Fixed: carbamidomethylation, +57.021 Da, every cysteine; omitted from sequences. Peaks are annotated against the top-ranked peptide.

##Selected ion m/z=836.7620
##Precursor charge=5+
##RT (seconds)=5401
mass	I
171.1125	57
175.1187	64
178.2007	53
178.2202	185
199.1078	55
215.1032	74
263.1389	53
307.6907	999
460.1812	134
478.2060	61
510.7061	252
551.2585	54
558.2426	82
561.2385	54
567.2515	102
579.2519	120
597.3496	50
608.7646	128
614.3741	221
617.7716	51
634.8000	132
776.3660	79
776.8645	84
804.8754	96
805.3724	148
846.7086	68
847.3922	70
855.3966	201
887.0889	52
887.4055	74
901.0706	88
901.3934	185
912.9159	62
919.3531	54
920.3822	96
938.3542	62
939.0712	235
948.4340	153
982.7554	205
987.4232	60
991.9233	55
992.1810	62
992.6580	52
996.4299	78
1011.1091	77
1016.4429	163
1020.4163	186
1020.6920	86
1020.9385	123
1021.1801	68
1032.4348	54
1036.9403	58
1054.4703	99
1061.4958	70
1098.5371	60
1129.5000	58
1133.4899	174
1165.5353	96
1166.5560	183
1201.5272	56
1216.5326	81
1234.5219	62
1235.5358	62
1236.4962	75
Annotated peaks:
ion	m/z
y1+	175.1187
y5+	614.3741
y5++	307.6907
y10++	634.8000
y12++	776.3660
y13++	804.8754
y14++	855.3966
y15++	912.9159
y16++	948.4340
y18++	1054.4703
y21+++	846.7086
y22+++	901.0706
y23+++	939.0712
y24+++	982.7554
y25+++	1016.4429
b2+	199.1078
b5+	579.2519
b9+	1020.4163
b9++	510.7061
b10+	1133.4899
b10++	567.2515
b11+	1234.5219
b11++	617.7716
b17++	1036.9403
y5-NH3+	597.3496
b5-H2O+	561.2385
b10-H2O++	558.2426
b11-H2O+	1216.5326
b11-H2O++	608.7646
a2+	171.1125
a5+	551.2585
internal PENH	478.2060
y12++ iso1	776.8645
y13++ iso1	805.3724
b11+ iso1	1235.5358
Best candidate: TPENHPNDDLTMNYCRNPDADTGPWCFTMDPSVRR
Confidence: firm, 99%
Modifications: only the fixed ones
Mass error: +0.2 ppm
Backbone bonds with an ion: 17 of 34
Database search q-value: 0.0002
Protein: Apolipoprotein(a) (LPA, P14417)
Neutral mass: 4178.774 Da

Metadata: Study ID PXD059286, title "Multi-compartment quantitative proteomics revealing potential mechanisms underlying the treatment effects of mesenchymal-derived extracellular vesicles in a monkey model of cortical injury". Biological source: Macaca mulatta. Sample conditions: material: depleted plasma; health: cortical injury of primary motor cortex; time: 14 days after injury (before second infusion). For digestion, trypsin was used. Note that the data were acquired on Orbitrap Fusion Lumos with HCD fragmentation.